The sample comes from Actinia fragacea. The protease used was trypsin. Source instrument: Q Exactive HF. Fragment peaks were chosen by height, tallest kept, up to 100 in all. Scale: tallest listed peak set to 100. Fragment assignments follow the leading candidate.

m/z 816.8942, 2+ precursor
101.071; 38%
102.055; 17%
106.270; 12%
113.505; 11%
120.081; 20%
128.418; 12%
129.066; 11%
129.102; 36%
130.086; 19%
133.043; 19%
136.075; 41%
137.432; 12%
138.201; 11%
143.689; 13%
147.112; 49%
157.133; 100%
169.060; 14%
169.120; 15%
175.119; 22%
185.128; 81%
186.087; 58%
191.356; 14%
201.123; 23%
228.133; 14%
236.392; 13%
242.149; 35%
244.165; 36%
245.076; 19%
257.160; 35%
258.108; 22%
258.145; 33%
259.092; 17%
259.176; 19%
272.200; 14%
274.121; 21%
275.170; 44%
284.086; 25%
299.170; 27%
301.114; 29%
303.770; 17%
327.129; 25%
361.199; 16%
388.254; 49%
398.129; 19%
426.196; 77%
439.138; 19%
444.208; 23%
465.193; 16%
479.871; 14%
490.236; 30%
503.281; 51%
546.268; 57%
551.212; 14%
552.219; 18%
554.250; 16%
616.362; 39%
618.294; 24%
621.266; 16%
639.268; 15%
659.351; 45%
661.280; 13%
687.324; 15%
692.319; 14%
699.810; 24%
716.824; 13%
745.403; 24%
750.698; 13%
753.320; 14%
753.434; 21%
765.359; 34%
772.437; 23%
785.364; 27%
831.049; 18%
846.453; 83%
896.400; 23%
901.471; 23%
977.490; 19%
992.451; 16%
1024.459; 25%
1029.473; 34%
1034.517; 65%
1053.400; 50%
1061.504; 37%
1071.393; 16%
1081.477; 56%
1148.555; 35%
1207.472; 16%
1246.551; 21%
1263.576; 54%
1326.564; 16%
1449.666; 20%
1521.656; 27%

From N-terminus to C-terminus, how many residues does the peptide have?
Residue count: 15.

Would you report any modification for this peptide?
No modification to report.

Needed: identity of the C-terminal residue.
Lysine, symbol K.

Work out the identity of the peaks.
147.112 → y1
275.170 → y2
388.254 → y3
503.281 → y4
616.362 → y5
745.403 → y6
846.453 → y7
977.490 → y8
1034.517 → y9
1148.555 → y10
1263.576 → y11
185.128 → b2
242.149 → b3
129.102 → y1-18
130.086 → y1-17
257.160 → y2-18
258.145 → y2-17
1246.551 → y11-17
687.324 → y12-18^2+
639.268 → b7-17
157.133 → a2
299.170 → int. LGQ
301.114 → int. GQD
101.071 → imm. Q
102.055 → imm. E

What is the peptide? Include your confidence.
1) ALGQDNGMTELDIQK, probability 0.90